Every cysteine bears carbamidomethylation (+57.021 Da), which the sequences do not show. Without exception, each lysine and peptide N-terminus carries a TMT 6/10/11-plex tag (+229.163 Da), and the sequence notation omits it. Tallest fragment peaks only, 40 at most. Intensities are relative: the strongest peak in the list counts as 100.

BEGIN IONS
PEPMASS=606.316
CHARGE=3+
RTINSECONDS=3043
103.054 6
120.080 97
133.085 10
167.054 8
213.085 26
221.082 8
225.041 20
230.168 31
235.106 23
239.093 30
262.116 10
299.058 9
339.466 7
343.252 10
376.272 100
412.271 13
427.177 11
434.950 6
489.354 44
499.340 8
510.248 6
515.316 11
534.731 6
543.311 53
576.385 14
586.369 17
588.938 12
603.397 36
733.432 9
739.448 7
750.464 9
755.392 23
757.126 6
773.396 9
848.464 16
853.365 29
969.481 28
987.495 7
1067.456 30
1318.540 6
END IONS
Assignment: IS[Phospho]MPDVDFNLK 50%; IS[Phospho]MPDVDFNIK 50%
Leucine and isoleucine cannot be told apart here.
Neutral mass: 1815.926 Da
Peak labels, assuming the first:
- 120.08: F immonium
- 213.09: int PD
- 230.17: tag ion
- 262.12: int FN
- 343.25: b1
- 376.27: y1
- 412.27: b2-H3PO4
- 427.18: int PDVD
- 489.35: y2
- 510.25: b2
- 543.31: b3-H3PO4
- 586.37: y3-NH3
- 603.40: y3
- 733.43: y4-NH3
- 750.46: y4
- 755.39: b5-H3PO4
- 848.46: y5-NH3
- 853.37: b5
- 969.48: b7-H3PO4
- 1067.46: b7

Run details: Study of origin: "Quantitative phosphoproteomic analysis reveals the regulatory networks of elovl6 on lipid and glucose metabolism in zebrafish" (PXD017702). The sample is from Danio rerio. Sample conditions: material: liver; extract: IMAC phosphopeptide enrichment; tmt mix: wild type and elovl6 knockout livers. The protease here was trypsin. Acquired on Q Exactive Plus with HCD.